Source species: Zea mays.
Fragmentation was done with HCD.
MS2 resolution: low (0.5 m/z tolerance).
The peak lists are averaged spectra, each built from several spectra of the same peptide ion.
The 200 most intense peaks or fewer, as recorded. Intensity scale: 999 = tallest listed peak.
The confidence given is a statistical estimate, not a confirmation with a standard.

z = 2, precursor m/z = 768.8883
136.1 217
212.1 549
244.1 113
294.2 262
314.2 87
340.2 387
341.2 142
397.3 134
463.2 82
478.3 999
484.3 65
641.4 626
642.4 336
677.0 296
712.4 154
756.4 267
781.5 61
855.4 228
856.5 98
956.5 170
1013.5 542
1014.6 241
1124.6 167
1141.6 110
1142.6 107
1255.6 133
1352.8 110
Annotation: 478.3 y(4), 641.4 y(5), 1013.5 y(9), 642.4 y(5) 13C, 677.0 y(12)++, 756.4 y(6), 294.2 y(2), 1014.6 y(9) 13C, 855.4 y(7), 136.1 Imm-Y, 956.5 y(8), 1124.6 y(10)-NH3, 1255.6 y(11), 1141.6 y(10), 1352.8 y(12), 856.5 y(7) 13C, 781.5 b(8)
Likeliest peptide: ALPNQGTVDYPSFK
Posterior probability: 0.99
Other contenders: none close
Molecular formula: C70H105N17O22; Bond coverage: 10 of 13